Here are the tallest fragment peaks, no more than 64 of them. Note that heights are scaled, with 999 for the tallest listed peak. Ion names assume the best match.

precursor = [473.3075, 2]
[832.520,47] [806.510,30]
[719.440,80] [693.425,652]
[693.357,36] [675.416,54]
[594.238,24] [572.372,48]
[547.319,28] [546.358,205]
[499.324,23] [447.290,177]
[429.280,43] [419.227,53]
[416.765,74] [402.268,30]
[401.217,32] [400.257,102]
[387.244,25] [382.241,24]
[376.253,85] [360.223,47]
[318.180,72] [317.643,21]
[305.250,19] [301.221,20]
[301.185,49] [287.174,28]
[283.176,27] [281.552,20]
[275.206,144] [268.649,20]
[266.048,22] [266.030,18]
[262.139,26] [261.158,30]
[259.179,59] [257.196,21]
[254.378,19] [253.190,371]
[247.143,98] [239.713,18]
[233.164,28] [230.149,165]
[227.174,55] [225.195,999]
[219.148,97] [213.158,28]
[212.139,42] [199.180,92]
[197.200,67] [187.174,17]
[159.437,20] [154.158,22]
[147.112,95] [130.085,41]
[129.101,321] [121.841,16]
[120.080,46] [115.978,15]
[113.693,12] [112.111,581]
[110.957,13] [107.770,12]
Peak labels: none
Proposed sequence: unassigned

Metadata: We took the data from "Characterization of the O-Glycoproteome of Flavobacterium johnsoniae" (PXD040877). The origin of the sample is Flavobacterium johnsoniae UW101. Conditions of this sample: strain: UW101; material: soluble fraction; extract: SDS-PAGE gel bands, trypsin digest. Enzyme used for proteolysis: trypsin. Acquisition was done on Orbitrap Fusion Lumos.